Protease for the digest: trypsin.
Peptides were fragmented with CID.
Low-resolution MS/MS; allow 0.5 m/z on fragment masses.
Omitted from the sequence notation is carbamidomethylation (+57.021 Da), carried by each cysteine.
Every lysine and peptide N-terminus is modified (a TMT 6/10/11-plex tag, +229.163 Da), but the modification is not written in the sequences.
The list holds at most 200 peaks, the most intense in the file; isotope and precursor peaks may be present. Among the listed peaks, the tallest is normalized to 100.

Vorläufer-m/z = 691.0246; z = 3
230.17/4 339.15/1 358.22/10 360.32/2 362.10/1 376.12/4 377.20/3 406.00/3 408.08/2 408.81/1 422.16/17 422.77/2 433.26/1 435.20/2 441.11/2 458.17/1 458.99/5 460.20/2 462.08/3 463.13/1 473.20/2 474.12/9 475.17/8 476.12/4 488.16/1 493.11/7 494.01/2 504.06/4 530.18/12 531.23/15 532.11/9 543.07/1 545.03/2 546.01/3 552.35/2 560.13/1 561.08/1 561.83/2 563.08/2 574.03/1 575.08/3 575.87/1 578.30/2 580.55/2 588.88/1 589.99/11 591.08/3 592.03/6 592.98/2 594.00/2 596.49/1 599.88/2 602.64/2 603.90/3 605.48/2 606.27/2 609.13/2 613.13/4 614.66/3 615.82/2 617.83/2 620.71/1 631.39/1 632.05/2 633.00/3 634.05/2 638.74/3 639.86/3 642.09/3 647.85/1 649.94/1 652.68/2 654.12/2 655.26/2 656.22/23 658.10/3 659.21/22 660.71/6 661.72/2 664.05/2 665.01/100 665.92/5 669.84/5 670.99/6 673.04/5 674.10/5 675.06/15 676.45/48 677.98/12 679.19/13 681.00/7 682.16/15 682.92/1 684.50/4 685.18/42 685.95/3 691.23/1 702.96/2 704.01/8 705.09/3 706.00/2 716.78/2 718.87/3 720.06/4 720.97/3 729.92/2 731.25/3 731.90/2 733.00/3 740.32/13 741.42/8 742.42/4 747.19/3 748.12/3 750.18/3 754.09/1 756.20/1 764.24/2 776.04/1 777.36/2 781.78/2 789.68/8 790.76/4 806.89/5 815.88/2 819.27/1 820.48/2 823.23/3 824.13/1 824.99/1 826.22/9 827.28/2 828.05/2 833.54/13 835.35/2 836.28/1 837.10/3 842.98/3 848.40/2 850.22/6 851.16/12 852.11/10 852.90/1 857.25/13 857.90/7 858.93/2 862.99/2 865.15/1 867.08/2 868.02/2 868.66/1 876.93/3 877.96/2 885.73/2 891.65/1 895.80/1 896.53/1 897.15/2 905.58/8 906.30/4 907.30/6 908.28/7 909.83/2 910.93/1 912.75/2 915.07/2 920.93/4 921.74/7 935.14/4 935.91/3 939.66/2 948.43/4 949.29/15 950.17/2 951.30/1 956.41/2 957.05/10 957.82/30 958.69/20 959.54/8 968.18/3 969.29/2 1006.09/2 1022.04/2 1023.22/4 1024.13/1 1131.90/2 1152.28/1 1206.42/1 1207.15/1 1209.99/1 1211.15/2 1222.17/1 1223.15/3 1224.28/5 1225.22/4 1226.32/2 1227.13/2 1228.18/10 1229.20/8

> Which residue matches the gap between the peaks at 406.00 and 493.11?
Peak-to-peak difference 87.11; matches serine (S), residue mass 87.03.

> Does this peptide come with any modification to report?
No, there is none to report.

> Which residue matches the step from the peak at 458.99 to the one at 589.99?
For a gap of 131.00, the match is methionine (M), with residue mass 131.04.

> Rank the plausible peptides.
QTMPRPYTFQVSSGSR
Match confidence: 99%

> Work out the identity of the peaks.
406.00 y4, 493.11 y5, 592.03 y6, 720.06 y7, 968.18 y9, 1228.18 y11, 857.25 y15++, 358.22 b1, 458.99 b2, 589.99 b3, 422.16 b5++, 676.45 b9++, 740.32 b10++, 833.54 b12++, 905.58 b14++, 949.29 b15++, 826.22 b5-NH3, 659.21 a4, 685.18 precursor-H2O+++, 494.01 y5 M+1, 591.08 b3 M+1, 592.98 y6 M+1, 827.28 b5-NH3 M+1, 969.29 y9 M+1, 1229.20 y11 M+1

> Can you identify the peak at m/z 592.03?
At m/z 592.03 the ion is y6, which denotes the last 6 residues (VSSGSR), charge 1+.